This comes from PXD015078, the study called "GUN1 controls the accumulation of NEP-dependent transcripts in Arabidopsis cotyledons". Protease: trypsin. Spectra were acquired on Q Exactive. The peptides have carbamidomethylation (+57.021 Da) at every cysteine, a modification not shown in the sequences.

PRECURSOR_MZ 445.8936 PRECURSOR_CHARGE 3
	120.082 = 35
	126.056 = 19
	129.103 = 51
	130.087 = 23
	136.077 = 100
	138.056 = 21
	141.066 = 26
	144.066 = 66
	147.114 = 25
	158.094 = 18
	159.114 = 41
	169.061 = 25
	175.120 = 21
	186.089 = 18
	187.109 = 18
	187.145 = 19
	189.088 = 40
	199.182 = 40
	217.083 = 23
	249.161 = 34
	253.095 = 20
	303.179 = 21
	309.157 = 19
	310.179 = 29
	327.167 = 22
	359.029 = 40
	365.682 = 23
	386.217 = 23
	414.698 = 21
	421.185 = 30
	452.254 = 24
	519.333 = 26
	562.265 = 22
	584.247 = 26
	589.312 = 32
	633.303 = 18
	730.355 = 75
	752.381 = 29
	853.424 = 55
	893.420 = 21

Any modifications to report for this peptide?
No, there is none to report.

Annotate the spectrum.
129.103 is y1-H2O, 130.087 is y1-NH3, 136.077 is imm. Y, 147.114 is y1, 189.088 is a2, 217.083 is b2, 310.179 is y2, 365.682 is y6(2+), 421.185 is int PAHD, 562.265 is y4, 584.247 is int PAHDY, 633.303 is y5, 730.355 is y6, 893.420 is y7

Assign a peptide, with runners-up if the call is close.
DTLIYPAHDYK - secure, 99%

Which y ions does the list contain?
y1, y2, y4, y5, y6 and y7.